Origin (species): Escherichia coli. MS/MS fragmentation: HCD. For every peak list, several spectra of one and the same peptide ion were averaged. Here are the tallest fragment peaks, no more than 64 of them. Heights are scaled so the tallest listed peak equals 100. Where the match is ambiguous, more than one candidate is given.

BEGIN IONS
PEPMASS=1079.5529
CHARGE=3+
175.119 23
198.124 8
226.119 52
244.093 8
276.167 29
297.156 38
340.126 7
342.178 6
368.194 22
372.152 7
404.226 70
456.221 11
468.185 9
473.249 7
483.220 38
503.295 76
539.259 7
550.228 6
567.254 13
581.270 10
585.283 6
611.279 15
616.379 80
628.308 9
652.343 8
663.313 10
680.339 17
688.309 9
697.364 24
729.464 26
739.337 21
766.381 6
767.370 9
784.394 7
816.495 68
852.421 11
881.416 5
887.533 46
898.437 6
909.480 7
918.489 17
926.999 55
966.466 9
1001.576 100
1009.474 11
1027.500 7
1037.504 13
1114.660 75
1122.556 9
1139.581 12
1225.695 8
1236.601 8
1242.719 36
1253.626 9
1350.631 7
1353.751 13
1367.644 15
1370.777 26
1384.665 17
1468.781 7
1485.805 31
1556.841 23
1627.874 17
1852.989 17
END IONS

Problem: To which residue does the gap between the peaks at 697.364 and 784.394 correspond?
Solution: The two peaks differ by 87.030; this matches serine (S), residue mass 87.032.

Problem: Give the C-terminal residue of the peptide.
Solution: R, arginine.

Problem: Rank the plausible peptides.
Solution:
1. VQNNQISGGQLGGMPQAADQQLNASIIVQTR (confidence 0.99)

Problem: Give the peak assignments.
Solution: 1001.576 y9; 616.379 y5; 503.295 y4; 1114.660 y10; 404.226 y3; 816.495 y7; 926.999 y17^2; 226.119 int. PQ; 887.533 y8; 483.220 int. PQAAD; 297.156 int. PQA; 1242.719 y11; 1485.805 y13; 276.167 y2; 729.464 y6; 1370.777 y12; 697.364 b6; 1556.841 y14; 175.119 y1; 368.194 int. PQAA; 680.339 b6-NH3; 1852.989 y17; 1384.665 b14; 1627.874 y15; 918.489 y17-NH3^2; 1367.644 b14-NH3; 611.279 int. PQAADQ; 567.254 b5-NH3; 1353.751 y12-NH3; 1139.581 b11; 1009.474 b10-NH3; 456.221 b4; 1122.556 b11-NH3; 767.370 b7-NH3; 1253.626 b13; 1225.695 y11-NH3; 244.093 int. DQ; 198.124 int. PQ-CO; 1236.601 b13-NH3; 1468.781 y13-NH3; 784.394 b7; 372.152 int. DQQ; 766.381 b7-H2O; 898.437 b9; 342.178 b3; 881.416 b9-NH3

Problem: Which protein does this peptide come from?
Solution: Multidrug resistance protein MdtF (mdtF, P37637), residues 209 to 239.

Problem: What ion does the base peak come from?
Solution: The signal at m/z 1001.576 is annotated y9: the last 9 residues (NASIIVQTR), charge 1+.